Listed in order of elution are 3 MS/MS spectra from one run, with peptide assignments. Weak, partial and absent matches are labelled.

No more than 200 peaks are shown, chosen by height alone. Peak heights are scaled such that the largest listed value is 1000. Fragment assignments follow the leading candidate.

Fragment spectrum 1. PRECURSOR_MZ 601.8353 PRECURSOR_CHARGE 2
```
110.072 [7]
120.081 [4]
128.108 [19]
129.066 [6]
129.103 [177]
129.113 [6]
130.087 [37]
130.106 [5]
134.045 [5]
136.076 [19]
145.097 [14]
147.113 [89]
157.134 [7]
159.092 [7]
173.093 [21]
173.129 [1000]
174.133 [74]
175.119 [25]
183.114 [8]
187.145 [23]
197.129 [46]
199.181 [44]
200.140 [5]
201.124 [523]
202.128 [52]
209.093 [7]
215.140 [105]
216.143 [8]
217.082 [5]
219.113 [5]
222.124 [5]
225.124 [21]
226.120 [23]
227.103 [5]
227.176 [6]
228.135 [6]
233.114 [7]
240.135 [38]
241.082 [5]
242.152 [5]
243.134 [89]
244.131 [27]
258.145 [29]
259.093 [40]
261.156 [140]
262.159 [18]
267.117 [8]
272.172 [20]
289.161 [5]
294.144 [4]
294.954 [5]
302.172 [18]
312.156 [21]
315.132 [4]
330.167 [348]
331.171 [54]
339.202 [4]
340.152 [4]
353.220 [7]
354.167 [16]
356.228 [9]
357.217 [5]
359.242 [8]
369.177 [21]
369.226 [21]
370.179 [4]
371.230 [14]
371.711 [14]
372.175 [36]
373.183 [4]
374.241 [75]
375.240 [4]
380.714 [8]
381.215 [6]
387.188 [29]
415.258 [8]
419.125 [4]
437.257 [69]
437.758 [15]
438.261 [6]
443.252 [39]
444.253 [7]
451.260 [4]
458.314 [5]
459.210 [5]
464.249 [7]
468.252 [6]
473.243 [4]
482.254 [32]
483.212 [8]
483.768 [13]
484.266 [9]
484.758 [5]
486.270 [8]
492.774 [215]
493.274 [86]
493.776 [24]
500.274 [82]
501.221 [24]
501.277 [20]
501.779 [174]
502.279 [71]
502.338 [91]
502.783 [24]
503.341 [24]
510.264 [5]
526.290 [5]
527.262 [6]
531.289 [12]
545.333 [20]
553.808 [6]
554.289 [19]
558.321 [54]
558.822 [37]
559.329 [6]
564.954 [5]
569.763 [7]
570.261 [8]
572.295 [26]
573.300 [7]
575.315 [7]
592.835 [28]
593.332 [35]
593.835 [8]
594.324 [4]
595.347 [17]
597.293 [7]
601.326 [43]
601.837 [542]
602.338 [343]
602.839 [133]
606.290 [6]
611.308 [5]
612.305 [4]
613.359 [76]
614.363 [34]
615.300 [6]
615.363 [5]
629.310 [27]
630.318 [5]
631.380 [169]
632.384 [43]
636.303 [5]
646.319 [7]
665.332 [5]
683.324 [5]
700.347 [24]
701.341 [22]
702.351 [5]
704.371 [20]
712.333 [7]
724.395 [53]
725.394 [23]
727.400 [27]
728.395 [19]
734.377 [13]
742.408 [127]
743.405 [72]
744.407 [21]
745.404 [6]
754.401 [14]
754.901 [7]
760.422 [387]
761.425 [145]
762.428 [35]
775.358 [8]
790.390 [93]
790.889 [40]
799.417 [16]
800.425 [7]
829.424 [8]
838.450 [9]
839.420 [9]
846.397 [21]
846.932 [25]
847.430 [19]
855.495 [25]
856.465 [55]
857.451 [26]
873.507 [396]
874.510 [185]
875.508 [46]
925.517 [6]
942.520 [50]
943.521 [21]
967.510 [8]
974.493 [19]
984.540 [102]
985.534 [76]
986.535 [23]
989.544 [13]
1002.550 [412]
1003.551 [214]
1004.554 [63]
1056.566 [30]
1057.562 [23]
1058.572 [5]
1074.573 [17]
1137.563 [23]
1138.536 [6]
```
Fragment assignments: 129.103 y(1)-H2O; 130.087 y(1)-NH3; 130.106 y(1)-H2O M+1; 147.113 y(1); 173.129 a(2); 174.133 a(2) M+1; 183.114 b(2)-H2O; 200.140 int IN-CO; 201.124 b(2); 202.128 b(2) M+1; 215.140 int LE-CO; 216.143 int LE-CO M+1; 225.124 int LE-H2O; 228.135 int IN; 240.135 int EK-H2O; 241.082 int EE-H2O; 243.134 int LE; 244.131 y(2)-NH3; 258.145 int EK; 259.093 int EE; 261.156 y(2); 262.159 y(2) M+1; 302.172 a(3); 312.156 b(3)-H2O; 330.167 b(3); 331.171 b(3) M+1; 353.220 int EKI-H2O; 354.167 int EIE-H2O; 356.228 y(3)-H2O; 357.217 y(3)-NH3; 369.177 int EEK-H2O; 370.179 int EEK-H2O M+1; 371.230 int EKI; 371.711 y(6)-H2O 2+; 372.175 int EIE; 374.241 y(3); 380.714 y(6) 2+; 381.215 y(6) 2+ M+1; 387.188 int EEK; 415.258 a(4); 437.257 y(7) 2+; 437.758 y(7) 2+ M+1; 438.261 y(7) 2+ M+2; 443.252 b(4); 444.253 b(4) M+1; 492.774 y(8)-H2O 2+; 493.274 y(8)-H2O 2+ M+1; 493.776 y(8)-H2O 2+ M+2; 500.274 int IEEK; 501.221 int EIEE; 501.277 int IEEK M+1; 501.779 y(8) 2+; 502.279 y(8) 2+ M+1; 502.338 y(4); 502.783 y(8) 2+ M+2; 503.341 y(4) M+1; 554.289 b(5)-H2O; 558.321 y(9) 2+; 558.822 y(9) 2+ M+1; 559.329 y(9) 2+ M+2; 572.295 b(5); 573.300 b(5) M+1; 592.835 p-H2O 2+; 593.332 p-H2O 2+ M+1; 593.835 p-H2O 2+ M+2; 601.837 p 2+; 602.338 p 2+ M+1; 602.839 p 2+ M+2; 631.380 y(5); 632.384 y(5) M+1; 683.324 b(6)-H2O; 701.341 b(6); 742.408 y(6)-H2O; 743.405 y(6)-H2O M+1; 744.407 y(6)-H2O M+2; 745.404 y(6)-H2O M+3; 760.422 y(6); 761.425 y(6) M+1; 762.428 y(6) M+2; 855.495 y(7)-H2O; 873.507 y(7); 874.510 y(7) M+1; 875.508 y(7) M+2; 942.520 b(8); 943.521 b(8) M+1; 984.540 y(8)-H2O; 1002.550 y(8); 1003.551 y(8) M+1; 1004.554 y(8) M+2; 1056.566 b(9); 1057.562 b(9) M+1; 1058.572 b(9) M+2
Top candidate: SLEIEEKINK
Confidence: firm
Precursor error: +0.5 ppm | Matched intensity: 83% | Cleavages seen: 9 of 9

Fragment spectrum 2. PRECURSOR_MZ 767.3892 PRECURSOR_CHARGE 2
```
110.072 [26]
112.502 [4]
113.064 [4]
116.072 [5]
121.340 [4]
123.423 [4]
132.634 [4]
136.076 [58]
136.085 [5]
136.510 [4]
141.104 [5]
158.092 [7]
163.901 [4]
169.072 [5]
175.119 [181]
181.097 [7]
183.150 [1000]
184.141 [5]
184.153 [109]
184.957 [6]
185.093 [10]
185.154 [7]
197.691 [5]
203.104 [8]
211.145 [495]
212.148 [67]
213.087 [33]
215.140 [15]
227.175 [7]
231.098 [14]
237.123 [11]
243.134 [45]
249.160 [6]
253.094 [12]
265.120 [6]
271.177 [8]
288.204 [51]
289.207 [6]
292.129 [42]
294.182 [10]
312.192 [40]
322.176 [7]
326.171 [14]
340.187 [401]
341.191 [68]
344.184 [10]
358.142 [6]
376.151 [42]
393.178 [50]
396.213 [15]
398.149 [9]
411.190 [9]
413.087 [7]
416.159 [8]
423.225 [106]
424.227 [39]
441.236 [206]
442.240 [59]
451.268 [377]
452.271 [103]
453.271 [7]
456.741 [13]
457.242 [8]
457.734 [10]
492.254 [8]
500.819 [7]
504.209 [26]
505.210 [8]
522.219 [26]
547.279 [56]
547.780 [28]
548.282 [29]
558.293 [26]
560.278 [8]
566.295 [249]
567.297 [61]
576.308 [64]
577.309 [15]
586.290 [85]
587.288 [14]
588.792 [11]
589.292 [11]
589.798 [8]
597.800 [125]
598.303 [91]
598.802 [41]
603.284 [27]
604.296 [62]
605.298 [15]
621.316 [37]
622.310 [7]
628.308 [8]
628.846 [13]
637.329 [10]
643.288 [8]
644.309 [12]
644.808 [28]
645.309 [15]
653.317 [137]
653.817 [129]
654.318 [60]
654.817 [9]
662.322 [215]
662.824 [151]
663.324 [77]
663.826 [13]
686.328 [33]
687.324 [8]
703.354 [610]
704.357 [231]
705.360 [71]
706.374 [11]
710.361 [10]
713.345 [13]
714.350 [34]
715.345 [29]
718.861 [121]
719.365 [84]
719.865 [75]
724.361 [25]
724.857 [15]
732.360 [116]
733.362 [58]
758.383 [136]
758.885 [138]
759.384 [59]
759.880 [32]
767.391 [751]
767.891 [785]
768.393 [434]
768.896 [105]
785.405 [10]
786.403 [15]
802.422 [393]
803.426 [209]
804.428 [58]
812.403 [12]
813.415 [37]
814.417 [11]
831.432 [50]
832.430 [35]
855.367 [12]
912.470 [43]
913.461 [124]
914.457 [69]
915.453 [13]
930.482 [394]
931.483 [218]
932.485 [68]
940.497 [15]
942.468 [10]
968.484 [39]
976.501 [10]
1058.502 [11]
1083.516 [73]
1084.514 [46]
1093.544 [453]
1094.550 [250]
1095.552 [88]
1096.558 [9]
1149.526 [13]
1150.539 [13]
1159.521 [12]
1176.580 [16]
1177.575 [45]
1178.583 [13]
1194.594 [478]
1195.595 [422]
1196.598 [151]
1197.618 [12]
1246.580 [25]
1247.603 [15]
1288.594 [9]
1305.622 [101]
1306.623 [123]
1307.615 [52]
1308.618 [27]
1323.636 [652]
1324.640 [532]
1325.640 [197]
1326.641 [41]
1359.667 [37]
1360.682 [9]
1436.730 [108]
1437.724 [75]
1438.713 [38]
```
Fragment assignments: 110.072 imm. H; 136.076 imm. Y; 158.092 y(1)-NH3; 175.119 y(1); 183.150 a(2); 184.153 a(2) M+1; 203.104 int ET-CO; 211.145 b(2); 212.148 b(2) M+1; 213.087 int ET-H2O; 215.140 int IE-CO; 231.098 int ET; 237.123 int TY-CO; 243.134 int IE; 253.094 int HD; 265.120 int TY; 271.177 y(2)-NH3; 288.204 y(2); 289.207 y(2) M+1; 292.129 int YQ; 312.192 a(3); 322.176 b(3)-H2O; 326.171 int IET-H2O; 340.187 b(3); 341.191 b(3) M+1; 344.184 int IET; 393.178 int TYQ; 416.159 int HDY; 423.225 b(4)-H2O; 424.227 b(4)-H2O M+1; 441.236 b(4); 442.240 b(4) M+1; 451.268 y(3); 452.271 y(3) M+1; 453.271 y(3) M+2; 456.741 y(7)-H2O 2+; 457.242 y(7)-H2O 2+ M+1; 522.219 int ETYQ; 547.279 y(8) 2+; 547.780 y(8) 2+ M+1; 548.282 y(4)-H2O; 566.295 y(4); 567.297 y(4) M+1; 576.308 a(5); 577.309 a(5) M+1; 586.290 b(5)-H2O; 587.288 b(5)-H2O M+1; 588.792 y(9)-H2O 2+; 589.292 y(9)-H2O 2+ M+1; 589.798 y(9)-H2O 2+ M+2; 597.800 y(9) 2+; 598.303 y(9) 2+ M+1; 598.802 y(9) 2+ M+2; 604.296 b(5); 605.298 b(5) M+1; 653.317 y(10)-H2O 2+; 653.817 y(10)-H2O 2+ M+1; 654.318 y(10)-H2O 2+ M+2; 654.817 y(10)-H2O 2+ M+3; 662.322 y(10) 2+; 662.824 y(10) 2+ M+1; 663.324 y(10) 2+ M+2; 663.826 y(10) 2+ M+3; 686.328 y(5)-NH3; 703.354 y(5); 704.357 y(5) M+1; 705.360 y(5) M+2; 714.350 b(6)-H2O; 718.861 y(11) 2+; 719.365 y(11) 2+ M+1; 719.865 y(11) 2+ M+2; 732.360 b(6); 733.362 b(6) M+1; 758.383 p-H2O 2+; 758.885 p-H2O 2+ M+1; 759.384 p-H2O 2+ M+2; 759.880 p-H2O 2+ M+3; 767.391 p 2+; 767.891 p 2+ M+1; 768.393 p 2+ M+2; 768.896 p 2+ M+3; 802.422 y(6); 803.426 y(6) M+1; 804.428 y(6) M+2; 813.415 b(7)-H2O; 814.417 b(7)-H2O M+1; 831.432 b(7); 832.430 b(7) M+1; 912.470 y(7)-H2O; 913.461 y(7)-NH3; 914.457 y(7)-NH3 M+1; 915.453 y(7)-NH3 M+2; 930.482 y(7); 931.483 y(7) M+1; 932.485 y(7) M+2; 940.497 a(8); 968.484 b(8); 1083.516 b(9); 1084.514 b(9) M+1; 1093.544 y(8); 1094.550 y(8) M+1; 1095.552 y(8) M+2; 1096.558 y(8) M+3; 1176.580 y(9)-H2O; 1177.575 y(9)-NH3; 1178.583 y(9)-NH3 M+1; 1194.594 y(9); 1195.595 y(9) M+1; 1196.598 y(9) M+2; 1246.580 b(10); 1305.622 y(10)-H2O; 1306.623 y(10)-H2O M+1; 1307.615 y(10)-H2O M+2; 1308.618 y(10)-H2O M+3; 1323.636 y(10); 1324.640 y(10) M+1; 1325.640 y(10) M+2; 1326.641 y(10) M+3; 1359.667 b(11); 1360.682 b(11) M+1; 1436.730 y(11); 1437.724 y(11) M+1
Top candidate: PIETYQVHDYLR
Confidence: firm
Precursor error: +1.0 ppm | Matched intensity: 95% | Cleavages seen: 11 of 11

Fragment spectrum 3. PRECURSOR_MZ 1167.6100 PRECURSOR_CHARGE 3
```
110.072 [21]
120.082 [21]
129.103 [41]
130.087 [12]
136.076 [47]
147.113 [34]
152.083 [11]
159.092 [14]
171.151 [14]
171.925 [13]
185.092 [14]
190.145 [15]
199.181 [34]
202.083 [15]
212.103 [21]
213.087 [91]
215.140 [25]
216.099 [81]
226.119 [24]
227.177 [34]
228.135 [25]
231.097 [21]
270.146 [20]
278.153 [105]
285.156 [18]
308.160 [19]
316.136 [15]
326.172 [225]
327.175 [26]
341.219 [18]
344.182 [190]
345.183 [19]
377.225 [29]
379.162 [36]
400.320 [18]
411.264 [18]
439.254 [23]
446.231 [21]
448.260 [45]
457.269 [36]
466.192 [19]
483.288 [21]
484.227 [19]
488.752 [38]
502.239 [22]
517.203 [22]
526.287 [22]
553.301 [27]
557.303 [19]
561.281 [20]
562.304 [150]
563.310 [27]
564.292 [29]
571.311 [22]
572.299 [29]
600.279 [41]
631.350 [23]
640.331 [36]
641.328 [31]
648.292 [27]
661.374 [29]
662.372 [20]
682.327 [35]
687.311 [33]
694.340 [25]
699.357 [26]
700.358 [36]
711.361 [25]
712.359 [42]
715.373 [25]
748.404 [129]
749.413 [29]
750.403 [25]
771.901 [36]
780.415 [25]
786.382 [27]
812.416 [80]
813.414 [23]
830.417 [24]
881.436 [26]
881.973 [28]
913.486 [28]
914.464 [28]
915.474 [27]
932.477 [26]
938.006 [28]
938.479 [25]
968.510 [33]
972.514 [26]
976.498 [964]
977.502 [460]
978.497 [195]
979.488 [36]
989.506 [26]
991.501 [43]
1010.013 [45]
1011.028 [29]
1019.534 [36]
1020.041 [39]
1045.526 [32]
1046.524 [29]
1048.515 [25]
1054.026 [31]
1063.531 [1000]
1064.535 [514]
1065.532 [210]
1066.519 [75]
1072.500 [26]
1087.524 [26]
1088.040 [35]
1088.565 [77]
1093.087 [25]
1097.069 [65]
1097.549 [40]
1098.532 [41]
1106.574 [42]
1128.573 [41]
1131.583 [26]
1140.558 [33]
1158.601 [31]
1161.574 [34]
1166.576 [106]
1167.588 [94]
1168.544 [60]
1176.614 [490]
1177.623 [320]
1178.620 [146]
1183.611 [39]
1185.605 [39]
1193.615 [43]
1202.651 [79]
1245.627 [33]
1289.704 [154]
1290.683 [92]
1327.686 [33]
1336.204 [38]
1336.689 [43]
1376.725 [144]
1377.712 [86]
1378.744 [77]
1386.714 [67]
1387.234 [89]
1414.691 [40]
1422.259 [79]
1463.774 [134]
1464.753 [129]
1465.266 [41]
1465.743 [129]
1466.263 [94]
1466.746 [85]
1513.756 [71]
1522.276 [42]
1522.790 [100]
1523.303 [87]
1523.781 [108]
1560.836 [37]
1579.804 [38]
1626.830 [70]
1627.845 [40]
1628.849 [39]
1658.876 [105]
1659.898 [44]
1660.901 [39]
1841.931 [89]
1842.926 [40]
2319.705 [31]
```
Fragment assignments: 129.103 y(1)-H2O; 130.087 y(1)-NH3; 136.076 imm. Y; 147.113 y(1); 185.092 int SP; 199.181 int LL-CO; 202.083 int NS; 213.087 b(2)-H2O; 215.140 int TL; 227.177 int LL; 228.135 int LN; 231.097 b(2); 278.153 y(2); 285.156 int VNA; 316.136 int SPM; 326.172 b(3)-H2O; 327.175 b(3)-H2O M+1; 341.219 int LLN; 344.182 b(3); 345.183 b(3) M+1; 377.225 y(3); 411.264 int LLSP; 439.254 b(4)-H2O; 448.260 y(4); 457.269 b(4); 488.752 y(9) 2+; 553.301 b(5)-H2O; 562.304 y(5); 563.310 y(5) M+1; 571.311 b(5); 600.279 int PMSVNA; 640.331 b(6)-H2O; 661.374 y(6); 662.372 y(6) M+1; 711.361 b(7)-H2O; 712.359 b(7)-NH3; 748.404 y(7); 749.413 y(7) M+1; 771.901 b(15)-NH3 2+; 780.415 b(15) 2+; 812.416 b(8)-H2O; 813.414 b(8)-H2O M+1; 830.417 b(8); 914.464 b(9)-NH3; 915.474 b(9)-NH3 M+1; 938.006 b(18) 2+; 976.498 y(9); 977.502 y(9) M+1; 978.497 y(9) M+2; 1019.534 b(19) 2+; 1020.041 b(19) 2+ M+1; 1045.526 y(10)-H2O; 1046.524 y(10)-H2O M+1; 1054.026 b(20)-H2O 2+; 1063.531 y(10); 1064.535 y(10) M+1; 1065.532 y(10) M+2; 1097.549 b(21)-H2O 2+; 1106.574 b(21) 2+; 1128.573 y(21) 2+; 1131.583 b(11); 1158.601 y(11)-H2O; 1161.574 p-H2O 3+; 1176.614 y(11); 1177.623 y(11) M+1; 1178.620 y(11) M+2; 1185.605 y(22) 2+; 1245.627 b(12); 1289.704 y(12); 1327.686 y(25)-NH3 2+; 1336.204 y(25) 2+; 1376.725 y(13); 1377.712 y(26)-H2O 2+; 1386.714 y(26) 2+; 1422.259 y(27) 2+; 1463.774 y(14); 1465.743 y(28) 2+; 1513.756 y(29)-H2O 2+; 1522.790 y(29) 2+; 1523.303 y(29) 2+ M+1; 1626.830 y(15); 1627.845 y(15) M+1; 1628.849 y(15) M+2; 1658.876 b(16)
Top candidate: ETLLNSATTSLNSKVVSQ(deam)YSSLLSPMSVNAVMK
Confidence: tentative
Runners-up: ETLLNSATTSLN(deam)SKVVSQYSSLLSPMSVNAVMK, tentative
Positional isomers that this scan does not fully resolve.
Source protein: T-complex protein 1 subunit delta (CCT4, P50991) | Protein's organism: Homo sapiens

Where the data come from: The sample was prepared from Homo sapiens. Proteolysis: trypsin. Fragmentation was carried out by HCD.